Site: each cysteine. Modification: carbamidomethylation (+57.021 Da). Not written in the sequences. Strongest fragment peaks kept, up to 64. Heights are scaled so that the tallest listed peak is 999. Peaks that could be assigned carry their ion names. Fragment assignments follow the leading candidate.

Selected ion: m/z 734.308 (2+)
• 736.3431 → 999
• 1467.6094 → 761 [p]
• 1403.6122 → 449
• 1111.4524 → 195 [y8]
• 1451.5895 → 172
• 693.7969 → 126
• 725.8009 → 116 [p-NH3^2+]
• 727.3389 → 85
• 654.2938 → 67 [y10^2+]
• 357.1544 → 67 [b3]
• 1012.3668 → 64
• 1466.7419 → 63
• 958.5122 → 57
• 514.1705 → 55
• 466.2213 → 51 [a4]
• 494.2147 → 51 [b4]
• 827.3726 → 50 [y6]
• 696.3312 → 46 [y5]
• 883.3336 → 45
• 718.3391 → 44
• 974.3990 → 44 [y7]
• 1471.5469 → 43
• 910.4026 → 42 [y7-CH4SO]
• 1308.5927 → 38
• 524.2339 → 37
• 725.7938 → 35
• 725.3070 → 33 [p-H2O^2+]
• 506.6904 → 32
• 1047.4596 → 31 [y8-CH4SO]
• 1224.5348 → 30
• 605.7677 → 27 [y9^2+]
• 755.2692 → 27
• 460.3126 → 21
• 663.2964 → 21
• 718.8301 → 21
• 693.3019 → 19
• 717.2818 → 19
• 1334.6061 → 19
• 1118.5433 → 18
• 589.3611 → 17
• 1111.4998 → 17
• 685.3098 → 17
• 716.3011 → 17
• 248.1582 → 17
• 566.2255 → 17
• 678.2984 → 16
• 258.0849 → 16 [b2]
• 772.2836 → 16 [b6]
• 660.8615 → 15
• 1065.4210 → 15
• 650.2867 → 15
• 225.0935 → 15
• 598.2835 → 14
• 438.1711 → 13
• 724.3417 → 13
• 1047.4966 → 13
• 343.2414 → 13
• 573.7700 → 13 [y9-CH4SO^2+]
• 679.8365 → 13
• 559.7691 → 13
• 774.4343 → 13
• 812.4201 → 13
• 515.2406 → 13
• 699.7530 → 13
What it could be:
1. CPVHM[+15.9949]MYQETR: very likely, 95%
Mods: oxidation on M5; Calculated monoisotopic mass: 1466.6105 Da; Share of listed intensity explained: 36%; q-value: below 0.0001; Protein match: Antithrombin-III (serpinc1, A0A8D0D527); Observed mass: 1466.601 Da; Order not fixed by the main ion series: Y7-R11

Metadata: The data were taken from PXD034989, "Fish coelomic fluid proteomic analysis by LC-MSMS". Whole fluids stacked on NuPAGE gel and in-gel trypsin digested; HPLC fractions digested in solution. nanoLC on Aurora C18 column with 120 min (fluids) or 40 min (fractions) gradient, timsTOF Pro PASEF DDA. enzyme=trypsin. The mass spectrometer used for acquisition was timsTOF Pro.